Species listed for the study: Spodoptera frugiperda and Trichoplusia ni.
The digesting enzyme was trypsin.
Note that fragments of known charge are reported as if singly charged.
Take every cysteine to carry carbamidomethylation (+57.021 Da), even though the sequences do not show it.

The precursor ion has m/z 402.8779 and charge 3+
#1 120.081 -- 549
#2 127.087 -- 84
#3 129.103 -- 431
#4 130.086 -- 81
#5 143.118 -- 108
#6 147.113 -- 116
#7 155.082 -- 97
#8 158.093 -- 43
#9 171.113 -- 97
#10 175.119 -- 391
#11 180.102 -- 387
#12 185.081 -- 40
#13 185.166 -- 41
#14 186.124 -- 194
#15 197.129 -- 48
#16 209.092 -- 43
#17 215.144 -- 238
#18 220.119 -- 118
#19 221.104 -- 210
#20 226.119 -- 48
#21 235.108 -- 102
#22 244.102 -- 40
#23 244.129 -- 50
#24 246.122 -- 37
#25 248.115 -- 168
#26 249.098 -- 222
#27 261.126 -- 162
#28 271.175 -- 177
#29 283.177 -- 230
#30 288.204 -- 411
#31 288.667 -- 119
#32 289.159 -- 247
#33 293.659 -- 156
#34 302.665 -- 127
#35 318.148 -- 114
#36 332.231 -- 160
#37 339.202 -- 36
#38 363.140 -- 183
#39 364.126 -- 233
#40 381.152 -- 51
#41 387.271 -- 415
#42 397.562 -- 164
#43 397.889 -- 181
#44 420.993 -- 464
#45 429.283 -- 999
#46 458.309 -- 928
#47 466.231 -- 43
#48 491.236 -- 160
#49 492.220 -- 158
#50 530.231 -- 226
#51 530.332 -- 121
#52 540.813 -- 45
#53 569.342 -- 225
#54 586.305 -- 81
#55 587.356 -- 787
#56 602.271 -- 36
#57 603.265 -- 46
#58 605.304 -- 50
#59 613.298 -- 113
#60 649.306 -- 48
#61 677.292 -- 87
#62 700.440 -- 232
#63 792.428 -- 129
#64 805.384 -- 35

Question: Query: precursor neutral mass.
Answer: It comes to 1205.612 Da, via (m/z − 1.00728) × 3.

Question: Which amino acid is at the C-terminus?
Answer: Lysine, symbol K.

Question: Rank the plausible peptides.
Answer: IM(+15.99)GPN(+0.98)FTPGKK (confidence 99%)

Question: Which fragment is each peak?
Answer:
mz,ion
147.113,y1
332.231,y3
429.283,y4
215.144,y4++
530.332,y5
339.202,y6++
792.428,y7
261.126,b2
318.148,b3
530.231,b5
677.292,b6
129.103,y1-H2O
130.086,y1-NH3
197.129,b2-CH4SO
466.231,b5-CH4SO
613.298,b6-CH4SO
649.306,a6
283.177,int PGK
120.081,imm(F)